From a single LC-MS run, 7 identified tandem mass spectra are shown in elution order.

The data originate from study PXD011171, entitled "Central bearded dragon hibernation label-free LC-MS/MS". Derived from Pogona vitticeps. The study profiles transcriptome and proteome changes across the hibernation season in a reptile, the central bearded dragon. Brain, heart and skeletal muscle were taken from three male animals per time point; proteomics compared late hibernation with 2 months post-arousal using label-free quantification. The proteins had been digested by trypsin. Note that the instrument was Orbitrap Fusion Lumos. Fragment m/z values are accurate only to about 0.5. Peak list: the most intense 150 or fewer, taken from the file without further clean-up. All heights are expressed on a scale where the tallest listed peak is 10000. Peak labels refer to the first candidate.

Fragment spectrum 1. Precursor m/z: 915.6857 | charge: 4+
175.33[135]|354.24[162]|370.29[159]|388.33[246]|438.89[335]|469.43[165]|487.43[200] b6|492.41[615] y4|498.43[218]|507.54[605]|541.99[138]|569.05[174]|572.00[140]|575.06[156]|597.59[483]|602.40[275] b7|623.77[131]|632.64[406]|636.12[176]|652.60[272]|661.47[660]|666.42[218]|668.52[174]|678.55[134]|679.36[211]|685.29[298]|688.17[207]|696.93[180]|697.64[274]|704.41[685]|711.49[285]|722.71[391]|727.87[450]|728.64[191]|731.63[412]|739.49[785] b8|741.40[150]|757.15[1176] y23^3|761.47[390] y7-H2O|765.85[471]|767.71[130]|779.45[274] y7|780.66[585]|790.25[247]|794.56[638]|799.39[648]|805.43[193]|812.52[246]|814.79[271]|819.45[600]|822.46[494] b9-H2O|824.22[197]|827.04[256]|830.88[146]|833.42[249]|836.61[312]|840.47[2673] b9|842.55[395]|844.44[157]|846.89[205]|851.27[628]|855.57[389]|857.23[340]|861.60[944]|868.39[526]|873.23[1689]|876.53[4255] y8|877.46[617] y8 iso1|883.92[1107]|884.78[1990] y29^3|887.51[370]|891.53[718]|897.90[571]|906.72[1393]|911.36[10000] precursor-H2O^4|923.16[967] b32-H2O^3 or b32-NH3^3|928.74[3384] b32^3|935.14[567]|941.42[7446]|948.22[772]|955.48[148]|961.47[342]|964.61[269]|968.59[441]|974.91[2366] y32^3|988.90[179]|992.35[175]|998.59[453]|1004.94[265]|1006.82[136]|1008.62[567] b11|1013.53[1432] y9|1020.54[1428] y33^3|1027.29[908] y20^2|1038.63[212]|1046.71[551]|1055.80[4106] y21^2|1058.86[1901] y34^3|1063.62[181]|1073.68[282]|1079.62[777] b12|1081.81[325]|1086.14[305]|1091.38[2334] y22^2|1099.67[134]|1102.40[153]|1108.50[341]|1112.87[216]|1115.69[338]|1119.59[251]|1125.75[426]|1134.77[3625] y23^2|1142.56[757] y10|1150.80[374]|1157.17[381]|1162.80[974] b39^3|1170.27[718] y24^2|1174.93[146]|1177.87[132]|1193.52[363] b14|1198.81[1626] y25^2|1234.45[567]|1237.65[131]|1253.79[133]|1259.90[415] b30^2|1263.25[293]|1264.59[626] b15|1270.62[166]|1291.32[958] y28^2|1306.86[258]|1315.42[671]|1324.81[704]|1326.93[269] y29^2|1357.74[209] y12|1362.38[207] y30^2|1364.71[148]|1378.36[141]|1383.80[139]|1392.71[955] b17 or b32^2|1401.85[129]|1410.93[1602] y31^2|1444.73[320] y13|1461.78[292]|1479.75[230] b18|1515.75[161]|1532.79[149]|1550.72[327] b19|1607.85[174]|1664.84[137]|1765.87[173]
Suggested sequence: ATSGAVDHTPAAGGAGASAGGTKGGHASSKEHPTADSVMR (confidence 0.99)

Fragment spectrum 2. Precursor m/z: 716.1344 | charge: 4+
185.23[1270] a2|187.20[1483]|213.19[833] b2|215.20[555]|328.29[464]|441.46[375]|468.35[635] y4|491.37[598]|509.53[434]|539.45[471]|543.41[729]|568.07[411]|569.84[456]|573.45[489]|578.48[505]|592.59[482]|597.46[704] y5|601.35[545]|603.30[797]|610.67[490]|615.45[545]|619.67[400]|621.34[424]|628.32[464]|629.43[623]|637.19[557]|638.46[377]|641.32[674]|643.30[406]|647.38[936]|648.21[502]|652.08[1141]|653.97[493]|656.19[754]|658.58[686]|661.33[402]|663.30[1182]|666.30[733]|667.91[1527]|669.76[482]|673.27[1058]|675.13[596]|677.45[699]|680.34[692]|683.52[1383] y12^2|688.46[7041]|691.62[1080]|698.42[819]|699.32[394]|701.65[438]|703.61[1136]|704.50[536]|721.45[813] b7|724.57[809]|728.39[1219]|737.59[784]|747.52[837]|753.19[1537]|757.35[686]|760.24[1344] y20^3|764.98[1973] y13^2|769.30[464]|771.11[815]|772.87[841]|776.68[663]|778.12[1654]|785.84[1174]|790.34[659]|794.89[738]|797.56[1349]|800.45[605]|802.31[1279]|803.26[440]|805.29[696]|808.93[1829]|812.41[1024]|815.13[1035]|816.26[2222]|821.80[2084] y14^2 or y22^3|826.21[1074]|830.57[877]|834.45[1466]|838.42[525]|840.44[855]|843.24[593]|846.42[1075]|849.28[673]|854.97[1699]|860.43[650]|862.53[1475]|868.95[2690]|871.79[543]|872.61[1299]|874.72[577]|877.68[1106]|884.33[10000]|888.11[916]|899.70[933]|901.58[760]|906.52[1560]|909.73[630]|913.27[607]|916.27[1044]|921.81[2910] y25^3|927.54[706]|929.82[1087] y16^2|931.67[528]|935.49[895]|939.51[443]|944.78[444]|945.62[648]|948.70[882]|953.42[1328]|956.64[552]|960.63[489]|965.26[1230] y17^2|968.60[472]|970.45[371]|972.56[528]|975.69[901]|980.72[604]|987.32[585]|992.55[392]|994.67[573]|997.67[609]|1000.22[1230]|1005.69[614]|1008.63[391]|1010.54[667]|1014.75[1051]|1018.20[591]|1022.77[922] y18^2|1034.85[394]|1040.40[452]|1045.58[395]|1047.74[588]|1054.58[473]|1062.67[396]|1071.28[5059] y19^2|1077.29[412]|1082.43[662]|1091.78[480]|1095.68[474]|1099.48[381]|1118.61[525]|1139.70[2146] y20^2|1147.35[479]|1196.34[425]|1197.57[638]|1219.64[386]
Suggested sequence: VLSVGKHPDADTLYVERIDVGEPVPR (confidence 0.99)

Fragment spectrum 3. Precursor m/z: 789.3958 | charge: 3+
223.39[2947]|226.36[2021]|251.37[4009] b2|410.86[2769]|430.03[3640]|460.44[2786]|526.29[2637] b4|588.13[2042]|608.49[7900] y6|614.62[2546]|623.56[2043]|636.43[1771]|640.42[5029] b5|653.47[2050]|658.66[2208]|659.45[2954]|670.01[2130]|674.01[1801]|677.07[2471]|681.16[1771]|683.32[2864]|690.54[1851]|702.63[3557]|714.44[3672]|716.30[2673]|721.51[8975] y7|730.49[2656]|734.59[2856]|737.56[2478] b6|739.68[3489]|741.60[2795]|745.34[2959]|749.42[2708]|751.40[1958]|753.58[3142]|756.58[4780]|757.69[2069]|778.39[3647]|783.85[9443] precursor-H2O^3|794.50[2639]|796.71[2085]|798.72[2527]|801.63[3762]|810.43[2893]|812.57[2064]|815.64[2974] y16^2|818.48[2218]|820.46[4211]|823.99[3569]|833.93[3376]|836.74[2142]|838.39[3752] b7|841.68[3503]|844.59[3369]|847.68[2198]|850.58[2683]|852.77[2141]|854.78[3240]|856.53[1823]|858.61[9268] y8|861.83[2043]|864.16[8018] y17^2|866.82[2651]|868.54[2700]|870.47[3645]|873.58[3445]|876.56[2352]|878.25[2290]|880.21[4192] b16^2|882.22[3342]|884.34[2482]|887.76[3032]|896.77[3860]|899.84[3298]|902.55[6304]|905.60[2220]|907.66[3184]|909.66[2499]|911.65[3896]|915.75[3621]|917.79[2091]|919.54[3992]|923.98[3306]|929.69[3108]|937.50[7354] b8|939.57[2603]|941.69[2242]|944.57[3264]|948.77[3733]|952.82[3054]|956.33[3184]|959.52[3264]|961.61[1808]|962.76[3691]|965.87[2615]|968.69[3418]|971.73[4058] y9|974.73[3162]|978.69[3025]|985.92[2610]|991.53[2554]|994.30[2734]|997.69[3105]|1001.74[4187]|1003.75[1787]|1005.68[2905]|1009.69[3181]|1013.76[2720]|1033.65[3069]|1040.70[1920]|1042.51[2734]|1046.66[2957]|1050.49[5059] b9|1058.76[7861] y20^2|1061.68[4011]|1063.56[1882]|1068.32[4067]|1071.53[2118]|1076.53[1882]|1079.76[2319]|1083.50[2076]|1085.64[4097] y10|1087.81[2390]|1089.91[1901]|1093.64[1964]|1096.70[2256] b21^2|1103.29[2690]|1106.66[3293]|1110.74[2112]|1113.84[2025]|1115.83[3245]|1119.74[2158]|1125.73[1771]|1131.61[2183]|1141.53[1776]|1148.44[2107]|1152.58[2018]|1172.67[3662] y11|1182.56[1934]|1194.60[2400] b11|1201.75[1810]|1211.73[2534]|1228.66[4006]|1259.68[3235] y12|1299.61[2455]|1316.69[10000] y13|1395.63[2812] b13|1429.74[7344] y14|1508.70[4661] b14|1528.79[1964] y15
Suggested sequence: HLDC(cam)NPTVLGSSNLHLGASAFR (confidence 0.99)

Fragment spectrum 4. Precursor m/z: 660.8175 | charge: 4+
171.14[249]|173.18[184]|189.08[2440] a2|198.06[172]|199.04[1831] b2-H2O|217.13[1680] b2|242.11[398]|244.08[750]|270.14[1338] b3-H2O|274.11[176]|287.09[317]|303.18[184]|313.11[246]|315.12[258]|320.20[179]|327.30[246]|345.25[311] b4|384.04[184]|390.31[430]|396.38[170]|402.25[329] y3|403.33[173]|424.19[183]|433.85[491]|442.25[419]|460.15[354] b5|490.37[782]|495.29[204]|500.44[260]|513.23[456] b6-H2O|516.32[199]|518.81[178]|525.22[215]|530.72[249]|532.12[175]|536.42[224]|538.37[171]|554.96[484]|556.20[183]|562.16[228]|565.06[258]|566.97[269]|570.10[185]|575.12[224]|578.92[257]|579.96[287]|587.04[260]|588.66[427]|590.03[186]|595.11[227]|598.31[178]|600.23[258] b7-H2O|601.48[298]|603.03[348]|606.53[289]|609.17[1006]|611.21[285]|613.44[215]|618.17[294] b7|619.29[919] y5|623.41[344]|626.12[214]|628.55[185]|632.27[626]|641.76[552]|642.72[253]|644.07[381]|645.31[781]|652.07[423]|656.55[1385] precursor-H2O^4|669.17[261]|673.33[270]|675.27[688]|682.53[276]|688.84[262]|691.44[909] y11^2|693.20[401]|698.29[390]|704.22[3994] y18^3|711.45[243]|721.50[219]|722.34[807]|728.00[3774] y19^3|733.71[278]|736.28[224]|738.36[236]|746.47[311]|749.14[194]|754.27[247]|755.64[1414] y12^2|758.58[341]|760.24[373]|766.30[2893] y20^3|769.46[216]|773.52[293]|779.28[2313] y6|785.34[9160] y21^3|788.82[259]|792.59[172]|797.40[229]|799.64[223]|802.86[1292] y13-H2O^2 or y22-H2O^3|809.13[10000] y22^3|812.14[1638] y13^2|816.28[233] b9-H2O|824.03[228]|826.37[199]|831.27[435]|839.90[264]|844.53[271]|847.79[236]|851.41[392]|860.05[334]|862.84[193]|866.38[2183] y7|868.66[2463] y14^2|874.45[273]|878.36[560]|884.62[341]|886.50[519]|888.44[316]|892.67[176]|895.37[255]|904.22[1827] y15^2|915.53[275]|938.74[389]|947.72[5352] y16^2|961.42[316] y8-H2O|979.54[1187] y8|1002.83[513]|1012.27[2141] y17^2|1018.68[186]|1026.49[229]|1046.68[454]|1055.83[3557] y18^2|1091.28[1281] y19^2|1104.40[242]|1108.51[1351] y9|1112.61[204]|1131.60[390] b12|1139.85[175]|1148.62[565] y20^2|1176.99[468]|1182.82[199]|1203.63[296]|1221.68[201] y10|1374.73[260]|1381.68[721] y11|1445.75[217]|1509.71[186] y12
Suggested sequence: DTAGDASESALLKC(cam)IELSC(cam)GC(cam)VRK (confidence 0.99)

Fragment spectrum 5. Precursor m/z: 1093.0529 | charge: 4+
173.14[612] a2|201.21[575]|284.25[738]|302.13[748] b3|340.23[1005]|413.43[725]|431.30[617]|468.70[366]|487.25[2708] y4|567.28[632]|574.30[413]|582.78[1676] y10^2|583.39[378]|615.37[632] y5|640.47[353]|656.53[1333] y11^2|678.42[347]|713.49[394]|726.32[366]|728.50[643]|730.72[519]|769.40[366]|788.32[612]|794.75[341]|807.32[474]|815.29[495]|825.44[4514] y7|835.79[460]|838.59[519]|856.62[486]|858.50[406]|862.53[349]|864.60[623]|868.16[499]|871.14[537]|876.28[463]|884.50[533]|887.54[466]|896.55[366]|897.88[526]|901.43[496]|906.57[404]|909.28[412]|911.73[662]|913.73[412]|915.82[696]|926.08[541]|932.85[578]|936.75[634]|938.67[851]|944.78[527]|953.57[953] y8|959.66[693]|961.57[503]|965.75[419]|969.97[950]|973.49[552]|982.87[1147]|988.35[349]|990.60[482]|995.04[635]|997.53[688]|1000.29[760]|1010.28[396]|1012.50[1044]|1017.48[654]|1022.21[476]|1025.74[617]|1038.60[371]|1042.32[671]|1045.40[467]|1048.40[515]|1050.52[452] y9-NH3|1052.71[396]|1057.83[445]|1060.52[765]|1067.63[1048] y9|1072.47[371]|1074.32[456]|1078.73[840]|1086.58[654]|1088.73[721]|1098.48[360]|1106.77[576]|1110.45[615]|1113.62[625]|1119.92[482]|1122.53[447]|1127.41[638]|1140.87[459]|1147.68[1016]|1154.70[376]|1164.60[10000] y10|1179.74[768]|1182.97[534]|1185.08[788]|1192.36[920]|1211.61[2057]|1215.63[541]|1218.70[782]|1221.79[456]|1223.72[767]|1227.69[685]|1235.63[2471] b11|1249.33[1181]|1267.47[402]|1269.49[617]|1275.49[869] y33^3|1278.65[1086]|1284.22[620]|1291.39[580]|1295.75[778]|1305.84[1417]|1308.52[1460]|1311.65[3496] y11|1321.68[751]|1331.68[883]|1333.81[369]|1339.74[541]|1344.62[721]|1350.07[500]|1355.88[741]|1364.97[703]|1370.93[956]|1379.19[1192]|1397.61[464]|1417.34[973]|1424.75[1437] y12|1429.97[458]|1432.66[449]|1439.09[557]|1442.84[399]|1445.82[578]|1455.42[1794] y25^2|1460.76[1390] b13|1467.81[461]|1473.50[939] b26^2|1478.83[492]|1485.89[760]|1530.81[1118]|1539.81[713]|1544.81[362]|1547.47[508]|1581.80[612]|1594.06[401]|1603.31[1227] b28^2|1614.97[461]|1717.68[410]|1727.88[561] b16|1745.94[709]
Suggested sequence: TVTFPC(cam)ETKGNPQPAVFWQKEGSQNLLFPNQPLQPNTR (confidence 0.99)

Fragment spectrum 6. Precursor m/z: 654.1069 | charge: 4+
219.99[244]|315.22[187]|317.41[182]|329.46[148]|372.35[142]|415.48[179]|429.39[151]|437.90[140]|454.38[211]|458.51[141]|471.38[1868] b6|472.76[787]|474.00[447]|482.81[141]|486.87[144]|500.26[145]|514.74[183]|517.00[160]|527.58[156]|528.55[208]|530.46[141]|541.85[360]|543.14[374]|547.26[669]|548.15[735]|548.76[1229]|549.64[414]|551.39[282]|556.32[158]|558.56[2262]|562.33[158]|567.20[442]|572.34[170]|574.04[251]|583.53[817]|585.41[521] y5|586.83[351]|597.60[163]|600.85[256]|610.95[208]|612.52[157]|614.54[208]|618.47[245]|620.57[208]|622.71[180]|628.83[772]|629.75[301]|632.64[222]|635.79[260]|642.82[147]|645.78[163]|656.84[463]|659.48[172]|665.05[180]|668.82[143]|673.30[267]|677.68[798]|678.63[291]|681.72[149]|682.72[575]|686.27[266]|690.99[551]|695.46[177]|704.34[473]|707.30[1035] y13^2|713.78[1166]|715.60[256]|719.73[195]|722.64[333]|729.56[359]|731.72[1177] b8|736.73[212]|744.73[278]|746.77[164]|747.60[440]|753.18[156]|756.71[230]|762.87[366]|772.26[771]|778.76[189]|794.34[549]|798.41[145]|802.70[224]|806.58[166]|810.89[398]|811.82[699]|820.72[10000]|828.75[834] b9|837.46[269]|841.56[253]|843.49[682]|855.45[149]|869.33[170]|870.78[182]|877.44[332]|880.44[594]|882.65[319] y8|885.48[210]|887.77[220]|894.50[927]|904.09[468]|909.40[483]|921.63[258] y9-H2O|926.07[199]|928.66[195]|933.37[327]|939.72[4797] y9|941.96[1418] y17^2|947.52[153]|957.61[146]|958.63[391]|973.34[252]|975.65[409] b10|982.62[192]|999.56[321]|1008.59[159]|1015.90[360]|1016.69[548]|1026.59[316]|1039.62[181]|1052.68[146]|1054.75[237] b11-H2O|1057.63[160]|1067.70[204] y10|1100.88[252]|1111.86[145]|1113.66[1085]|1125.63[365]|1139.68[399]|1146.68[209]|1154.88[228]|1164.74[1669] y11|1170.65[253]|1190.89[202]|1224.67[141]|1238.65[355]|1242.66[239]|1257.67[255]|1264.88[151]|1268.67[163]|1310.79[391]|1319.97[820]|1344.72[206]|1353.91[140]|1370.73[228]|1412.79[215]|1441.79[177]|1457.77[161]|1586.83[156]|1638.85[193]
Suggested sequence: LGSGVGLFPFPETFPKGPSISTHIK (confidence 0.99)

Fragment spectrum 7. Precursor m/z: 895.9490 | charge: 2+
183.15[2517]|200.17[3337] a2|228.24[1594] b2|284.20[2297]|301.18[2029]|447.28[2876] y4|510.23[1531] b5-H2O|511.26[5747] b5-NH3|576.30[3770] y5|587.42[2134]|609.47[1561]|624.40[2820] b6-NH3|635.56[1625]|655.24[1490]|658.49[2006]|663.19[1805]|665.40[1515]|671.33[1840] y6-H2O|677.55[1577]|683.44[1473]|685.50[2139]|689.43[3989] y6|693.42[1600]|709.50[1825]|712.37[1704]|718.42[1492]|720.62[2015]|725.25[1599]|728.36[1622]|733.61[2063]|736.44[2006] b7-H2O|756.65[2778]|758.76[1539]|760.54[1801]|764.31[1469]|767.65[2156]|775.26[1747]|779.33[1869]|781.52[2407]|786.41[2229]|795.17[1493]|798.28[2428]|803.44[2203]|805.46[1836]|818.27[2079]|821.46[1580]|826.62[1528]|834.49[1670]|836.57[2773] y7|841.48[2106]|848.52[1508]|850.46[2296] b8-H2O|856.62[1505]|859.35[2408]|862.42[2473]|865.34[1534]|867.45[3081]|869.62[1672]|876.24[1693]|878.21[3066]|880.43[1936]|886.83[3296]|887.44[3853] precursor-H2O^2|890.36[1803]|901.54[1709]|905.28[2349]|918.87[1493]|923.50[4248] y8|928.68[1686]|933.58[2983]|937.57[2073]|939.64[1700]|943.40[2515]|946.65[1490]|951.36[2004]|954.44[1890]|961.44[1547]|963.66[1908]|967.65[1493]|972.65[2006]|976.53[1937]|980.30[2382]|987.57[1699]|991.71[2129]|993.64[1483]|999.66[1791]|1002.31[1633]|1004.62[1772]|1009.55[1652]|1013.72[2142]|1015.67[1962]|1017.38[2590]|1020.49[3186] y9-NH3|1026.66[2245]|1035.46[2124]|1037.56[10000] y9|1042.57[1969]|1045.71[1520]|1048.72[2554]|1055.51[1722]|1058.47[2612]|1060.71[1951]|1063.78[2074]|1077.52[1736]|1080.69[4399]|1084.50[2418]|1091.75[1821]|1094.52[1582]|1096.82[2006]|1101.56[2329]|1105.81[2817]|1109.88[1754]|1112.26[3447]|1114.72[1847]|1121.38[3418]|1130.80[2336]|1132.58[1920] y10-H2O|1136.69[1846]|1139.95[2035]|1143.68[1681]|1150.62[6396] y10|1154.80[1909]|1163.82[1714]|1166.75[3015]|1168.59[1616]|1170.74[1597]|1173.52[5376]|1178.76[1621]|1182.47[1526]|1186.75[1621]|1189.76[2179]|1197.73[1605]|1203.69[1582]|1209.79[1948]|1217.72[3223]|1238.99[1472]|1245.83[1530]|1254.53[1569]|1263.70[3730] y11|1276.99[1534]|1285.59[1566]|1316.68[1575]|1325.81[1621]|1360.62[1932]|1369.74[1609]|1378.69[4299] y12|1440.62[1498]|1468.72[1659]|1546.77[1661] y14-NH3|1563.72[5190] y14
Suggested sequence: QVGQDLINSFIENEGK (confidence 0.99)